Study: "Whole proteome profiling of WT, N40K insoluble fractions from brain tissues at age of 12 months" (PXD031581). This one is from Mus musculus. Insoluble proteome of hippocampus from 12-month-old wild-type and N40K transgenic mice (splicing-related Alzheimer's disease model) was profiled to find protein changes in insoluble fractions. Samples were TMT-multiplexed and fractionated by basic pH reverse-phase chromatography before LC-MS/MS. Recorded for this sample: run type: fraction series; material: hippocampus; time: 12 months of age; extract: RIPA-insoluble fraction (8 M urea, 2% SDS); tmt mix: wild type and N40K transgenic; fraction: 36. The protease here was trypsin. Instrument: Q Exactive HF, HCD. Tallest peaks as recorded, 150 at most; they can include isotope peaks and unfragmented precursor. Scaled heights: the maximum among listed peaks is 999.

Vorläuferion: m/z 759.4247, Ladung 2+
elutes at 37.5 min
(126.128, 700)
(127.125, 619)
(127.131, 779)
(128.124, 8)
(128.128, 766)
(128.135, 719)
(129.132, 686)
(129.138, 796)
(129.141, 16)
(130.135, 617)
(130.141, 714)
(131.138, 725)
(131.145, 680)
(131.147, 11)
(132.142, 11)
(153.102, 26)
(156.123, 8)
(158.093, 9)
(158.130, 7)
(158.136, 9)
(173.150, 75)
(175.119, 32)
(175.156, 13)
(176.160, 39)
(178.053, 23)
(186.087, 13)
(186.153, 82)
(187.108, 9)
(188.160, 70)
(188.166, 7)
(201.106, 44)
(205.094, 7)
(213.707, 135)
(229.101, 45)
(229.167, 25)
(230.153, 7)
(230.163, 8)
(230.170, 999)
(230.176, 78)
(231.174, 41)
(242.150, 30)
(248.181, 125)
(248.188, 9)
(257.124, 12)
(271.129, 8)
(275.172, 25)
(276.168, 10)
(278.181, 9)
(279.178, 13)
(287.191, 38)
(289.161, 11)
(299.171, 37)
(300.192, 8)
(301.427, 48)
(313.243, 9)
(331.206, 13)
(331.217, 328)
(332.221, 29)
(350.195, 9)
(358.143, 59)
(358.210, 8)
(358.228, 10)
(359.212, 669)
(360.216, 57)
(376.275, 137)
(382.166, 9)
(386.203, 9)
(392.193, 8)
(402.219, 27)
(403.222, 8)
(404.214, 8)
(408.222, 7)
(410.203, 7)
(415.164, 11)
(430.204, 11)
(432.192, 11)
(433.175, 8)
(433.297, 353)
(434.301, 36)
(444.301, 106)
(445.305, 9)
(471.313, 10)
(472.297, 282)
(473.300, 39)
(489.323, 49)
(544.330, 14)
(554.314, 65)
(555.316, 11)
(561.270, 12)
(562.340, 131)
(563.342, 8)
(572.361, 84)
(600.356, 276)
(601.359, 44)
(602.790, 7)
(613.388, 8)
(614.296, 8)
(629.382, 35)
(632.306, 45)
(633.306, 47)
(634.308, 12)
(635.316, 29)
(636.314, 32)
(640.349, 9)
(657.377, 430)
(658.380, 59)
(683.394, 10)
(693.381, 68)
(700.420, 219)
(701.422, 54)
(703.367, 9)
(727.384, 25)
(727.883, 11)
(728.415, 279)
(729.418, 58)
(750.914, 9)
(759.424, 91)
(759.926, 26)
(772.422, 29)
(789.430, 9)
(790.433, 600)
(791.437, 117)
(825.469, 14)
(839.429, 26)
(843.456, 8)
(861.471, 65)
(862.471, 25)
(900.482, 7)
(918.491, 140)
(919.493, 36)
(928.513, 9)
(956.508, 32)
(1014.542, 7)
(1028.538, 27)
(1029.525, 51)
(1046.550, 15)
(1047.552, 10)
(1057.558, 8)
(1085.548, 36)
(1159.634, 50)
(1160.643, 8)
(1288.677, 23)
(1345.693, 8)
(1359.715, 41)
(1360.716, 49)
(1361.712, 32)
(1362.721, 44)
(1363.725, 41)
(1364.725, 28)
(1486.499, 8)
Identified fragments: reporter ion (126.128) | reporter ion (127.125) | reporter ion (127.131) | reporter ion (128.124) | reporter ion (128.128) | reporter ion (128.135) | reporter ion (129.132) | reporter ion (129.138) | reporter ion (129.141) | reporter ion (130.135) | reporter ion (130.141) | reporter ion (131.138) | reporter ion (131.145) | reporter ion (131.147) | reporter ion isotope (132.142) | internal QG-CO (158.093) | internal QG (186.087) | internal PM-CO (201.106) | internal PM (229.101) | whole tag (230.170) | whole tag isotope (231.174) | internal LQ (242.150) | internal QGA (257.124) | internal LQG (299.171) | a1+ (331.217) | a1+ isotope (332.221) | internal PME (358.143) | b1+ (359.212) | b1+ isotope (360.216) | y1+ (376.275) | internal PMEG (415.164) | y2+ (433.297) | y2+ isotope (434.301) | a2+ (444.301) | a2+ isotope (445.305) | b2+ (472.297) | b2+ isotope (473.300) | y3-H2O+ (544.330) | y3+ (562.340) | y3+ isotope (563.342) | a3+ (572.361) | b3+ (600.356) | b3+ isotope (601.359) | a4+ (629.382) | b4-NH3+ (640.349) | b4+ (657.377) | b4+ isotope (658.380) | y4+ (693.381) | a5+ (700.420) | a5+ isotope (701.422) | b5+ (728.415) | b5+ isotope (729.418) | p-NH3++ (750.914) | p++ (759.424) | p++ isotope (759.926) | y5-H2O+ (772.422) | y5+ (790.433) | y5+ isotope (791.437) | b6+ (825.469) | y6-H2O+ (843.456) | y6+ (861.471) | y6+ isotope (862.471) | y7-H2O+ (900.482) | y7+ (918.491) | y7+ isotope (919.493) | a7+ (928.513) | b7+ (956.508) | y8-H2O+ (1028.538) | y8-NH3+ (1029.525) | y8+ (1046.550) | y8+ isotope (1047.552) | a8+ (1057.558) | b8+ (1085.548) | y9+ (1159.634) | y9+ isotope (1160.643)
Sequence: (tmt)-ELQGAPMEGK(tmt) 99%
Modifications: a TMT 6/10/11-plex tag on the N-terminus and a TMT 6/10/11-plex tag on K10 | Theoretical neutral mass: 1516.8325 Da | Intensity explained: 89% | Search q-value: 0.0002 | Protein match: Phosphoprotein associated with glycosphingolipid-enriched microdomains 1 (Pag1, Q3U1F9) | Position in protein: 209-218 | Neutral mass: 1516.835 Da | Order taken from the database: none